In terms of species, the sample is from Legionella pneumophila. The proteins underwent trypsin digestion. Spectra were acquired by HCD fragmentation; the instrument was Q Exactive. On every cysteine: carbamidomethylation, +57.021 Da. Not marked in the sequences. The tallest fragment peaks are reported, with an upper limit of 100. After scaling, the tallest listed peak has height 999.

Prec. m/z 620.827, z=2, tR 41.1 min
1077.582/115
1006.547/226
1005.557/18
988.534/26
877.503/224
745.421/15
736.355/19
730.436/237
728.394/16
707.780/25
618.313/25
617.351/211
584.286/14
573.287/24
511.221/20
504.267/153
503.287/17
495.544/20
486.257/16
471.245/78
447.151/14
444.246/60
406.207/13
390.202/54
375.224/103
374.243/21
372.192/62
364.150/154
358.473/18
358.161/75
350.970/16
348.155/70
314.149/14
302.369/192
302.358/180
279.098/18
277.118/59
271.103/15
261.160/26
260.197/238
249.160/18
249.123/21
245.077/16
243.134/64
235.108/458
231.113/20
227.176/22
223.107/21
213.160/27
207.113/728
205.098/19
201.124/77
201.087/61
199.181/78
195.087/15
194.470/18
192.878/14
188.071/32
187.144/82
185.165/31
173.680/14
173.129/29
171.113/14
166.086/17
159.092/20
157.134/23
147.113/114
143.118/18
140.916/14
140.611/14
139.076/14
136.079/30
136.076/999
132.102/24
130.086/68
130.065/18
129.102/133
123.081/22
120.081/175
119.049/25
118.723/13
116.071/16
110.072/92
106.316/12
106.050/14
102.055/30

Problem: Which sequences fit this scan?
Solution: YAEFLIQ(deam)DIK, 0.99

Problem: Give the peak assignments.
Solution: 102.055 imm. E, 120.081 imm. F, 129.102 y1-18, 130.086 y1-17, 136.076 imm. Y, 147.113 y1, 199.181 LI-28 internal, 201.087 AE internal, 207.113 a2, 227.176 LI internal, 235.108 b2, 243.134 IQ(deam) internal, 245.077 Q(deam)D internal, 249.123 EF-28 internal, 260.197 y2, 261.160 FL internal, 277.118 EF internal, 348.155 AEF internal, 358.161 IQ(deam)D internal, 364.150 b3, 372.192 EFL-18 internal, 374.243 FLI internal, 375.224 y3, 390.202 EFL internal, 471.245 LIQ(deam)D internal, 486.257 y4-18, 503.287 EFLI internal, 504.267 y4, 511.221 b4, 617.351 y5, 730.436 y6, 877.503 y7, 988.534 y8-18, 1006.547 y8, 1077.582 y9

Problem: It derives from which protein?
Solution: Small ribosomal subunit protein uS3 (rpsC, Q5ZYN7), residues 28 to 37.

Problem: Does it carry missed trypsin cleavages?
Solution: There are none.

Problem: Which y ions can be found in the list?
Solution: y1, y2, y3, y4, y5, y6, y7, y8 and y9.

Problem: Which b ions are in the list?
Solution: b2, b3 and b4.